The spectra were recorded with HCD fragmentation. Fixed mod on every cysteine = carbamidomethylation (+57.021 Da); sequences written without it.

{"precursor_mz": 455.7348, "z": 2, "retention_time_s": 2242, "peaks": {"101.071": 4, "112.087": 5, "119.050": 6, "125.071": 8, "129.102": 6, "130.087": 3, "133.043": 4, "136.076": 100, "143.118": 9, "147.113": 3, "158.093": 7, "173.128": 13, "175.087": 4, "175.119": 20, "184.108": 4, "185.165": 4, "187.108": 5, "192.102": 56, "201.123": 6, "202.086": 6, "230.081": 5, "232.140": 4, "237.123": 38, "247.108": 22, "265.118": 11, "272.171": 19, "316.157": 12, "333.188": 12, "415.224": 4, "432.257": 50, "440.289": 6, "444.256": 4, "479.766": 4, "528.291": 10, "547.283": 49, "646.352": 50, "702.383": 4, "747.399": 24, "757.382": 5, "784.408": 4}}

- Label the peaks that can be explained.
  175.119 (y1 +R), 232.140 (y2 +G), 333.188 (y3 +T), 432.257 (y4 +V), 547.283 (y5 +D), 646.352 (y6 +V), 747.399 (y7 +T), 265.118 (b2 +YT), 158.093 (y1-NH3), 247.108 (b2-H2O), 237.123 (a2), 173.128 (TV-CO internal), 201.123 (TV internal), 112.087 (immonium R-NH3), 136.076 (immonium Y)

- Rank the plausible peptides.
  YTVDVTGR
Probability: 0.99

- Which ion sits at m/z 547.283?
  The ion observed at m/z 547.283 is y5. It represents the last 5 residues (DVTGR), charge 1+.

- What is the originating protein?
  Neuroblast differentiation-associated protein AHNAK (AHNAK, Q09666), residues 160 to 167.

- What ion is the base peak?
  m/z 136.076 = immonium Y; the immonium ion of tyrosine.